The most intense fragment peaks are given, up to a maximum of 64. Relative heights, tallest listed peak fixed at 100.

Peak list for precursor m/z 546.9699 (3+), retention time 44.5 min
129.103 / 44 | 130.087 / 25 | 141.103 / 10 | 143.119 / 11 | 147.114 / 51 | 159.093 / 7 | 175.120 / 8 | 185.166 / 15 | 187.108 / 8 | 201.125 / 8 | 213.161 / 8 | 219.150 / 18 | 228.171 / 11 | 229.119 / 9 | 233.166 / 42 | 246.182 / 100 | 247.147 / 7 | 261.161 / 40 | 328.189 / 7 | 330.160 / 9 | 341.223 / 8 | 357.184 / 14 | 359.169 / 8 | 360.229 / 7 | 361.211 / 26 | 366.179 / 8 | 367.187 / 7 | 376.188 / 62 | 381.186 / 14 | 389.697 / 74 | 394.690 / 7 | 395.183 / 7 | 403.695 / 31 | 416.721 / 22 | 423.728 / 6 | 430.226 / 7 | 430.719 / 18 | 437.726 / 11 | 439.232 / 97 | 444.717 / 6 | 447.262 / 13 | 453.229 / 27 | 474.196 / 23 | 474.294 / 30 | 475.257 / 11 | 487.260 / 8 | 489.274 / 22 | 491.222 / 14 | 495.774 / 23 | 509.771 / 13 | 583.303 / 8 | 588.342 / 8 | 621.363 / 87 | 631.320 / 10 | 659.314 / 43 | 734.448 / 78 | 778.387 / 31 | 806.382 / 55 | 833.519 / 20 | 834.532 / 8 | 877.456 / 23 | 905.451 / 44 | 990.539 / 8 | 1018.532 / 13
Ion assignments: 147.114 -> y1 | 246.182 -> y2 | 361.211 -> y3 | 474.294 -> y4 | 621.363 -> y5 | 734.448 -> y6 | 833.519 -> y7 | 359.169 -> b3 | 474.196 -> b4 | 659.314 -> b5 | 330.160 -> b5 2+ | 806.382 -> b6 | 403.695 -> b6 2+ | 905.451 -> b7 | 453.229 -> b7 2+ | 1018.532 -> b8 | 509.771 -> b8 2+ | 583.303 -> b9 2+ | 129.103 -> y1-H2O | 130.087 -> y1-NH3 | 228.171 -> y2-H2O | 394.690 -> b6-H2O 2+ | 395.183 -> b6-NH3 2+ | 444.717 -> b7-NH3 2+ | 631.320 -> a5 | 778.387 -> a6 | 877.456 -> a7 | 990.539 -> a8 | 185.166 -> int(VI-CO) | 201.125 -> int(LD-CO) | 213.161 -> int(VI) | 219.150 -> int(FV-CO) | 229.119 -> int(LD) | 233.166 -> int(IF-CO) | 247.147 -> int(FV) | 261.161 -> int(IF) | 328.189 -> int(LDV) | 360.229 -> int(FVI) | 376.188 -> int(FLD) | 475.257 -> int(FLDV) | 489.274 -> int(IFLD)
Suggested sequence: SDRDK(cam)FVIFLDVK (prob. 0.85)
PTMs: carbamidomethylation on K5
Chemical formula: C75H119N19O22
Precursor mass error: +6.2 ppm
Matched intensity: 73%
Bonds covered: 10 of 12
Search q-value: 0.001
Protein: Alpha-crystallin A chain (CRYAA, P02489)
Protein positions: 66-78
Taxon: Homo sapiens
Precursor neutral mass: 1637.888 Da

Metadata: The sample was taken from Homo sapiens. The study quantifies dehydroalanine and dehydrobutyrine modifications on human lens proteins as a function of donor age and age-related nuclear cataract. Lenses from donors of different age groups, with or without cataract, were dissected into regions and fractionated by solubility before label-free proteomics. Sample conditions: material: lens fiber cells; extract: urea-insoluble fraction; lens region: inner nucleus. Protease for the digest: trypsin. Fragmentation by HCD; spectra measured on Q Exactive.